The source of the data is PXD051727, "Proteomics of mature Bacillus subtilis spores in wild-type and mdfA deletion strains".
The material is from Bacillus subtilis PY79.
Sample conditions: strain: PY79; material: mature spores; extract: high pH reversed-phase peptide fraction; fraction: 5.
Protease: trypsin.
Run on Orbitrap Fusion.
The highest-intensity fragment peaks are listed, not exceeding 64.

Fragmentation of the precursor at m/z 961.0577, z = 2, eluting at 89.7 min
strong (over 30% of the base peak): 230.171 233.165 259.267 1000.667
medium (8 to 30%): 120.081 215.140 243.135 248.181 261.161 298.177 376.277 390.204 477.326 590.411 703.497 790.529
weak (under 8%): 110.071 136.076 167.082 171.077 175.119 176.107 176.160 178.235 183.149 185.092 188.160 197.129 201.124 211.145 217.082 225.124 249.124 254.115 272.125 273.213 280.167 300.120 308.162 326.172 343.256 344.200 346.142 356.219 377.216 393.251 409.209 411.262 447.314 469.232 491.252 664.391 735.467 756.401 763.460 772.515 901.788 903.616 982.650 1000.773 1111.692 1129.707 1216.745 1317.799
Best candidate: FIELTTSEPISILTK[TMT6plex]
Match confidence: very high
Molecular formula: C86[13C]4H150N17[15N]O27
Calculated mass: 1920.1022 Da
Mass error: -0.7 ppm
Cleavages seen: 12 of 14
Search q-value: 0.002
Protein match: D-alanyl-D-alanine carboxypeptidase DacF (dacF, P38422)
Protein positions: 304-318
Protein's organism: Bacillus subtilis
Measured neutral mass: 1920.101 Da
Order not shown by the fragments: F1-I2, L4-T5
Ion assignments:
immonium F 120.081
internal PI-28 183.149
internal LT-18 197.129
internal IS 201.124
internal PI 211.145
internal LT 215.140
internal SE 217.082
internal IE-18 225.124
whole tag 230.171
a(2) 233.165
internal IE 243.135
b(2) 261.161
internal PIS-18 280.167
internal PIS 298.177
internal IEL 356.219
y(1) 376.277
b(3) 390.204
internal PISI 411.262
y(2) 477.326
y(3) 590.411
y(4) 703.497
y(5)-18 772.515
y(5) 790.529
y(6) 903.616
y(7)-18 982.650
y(7) 1000.667
y(8)-18 1111.692
y(8) 1129.707
y(9) 1216.745
y(10) 1317.799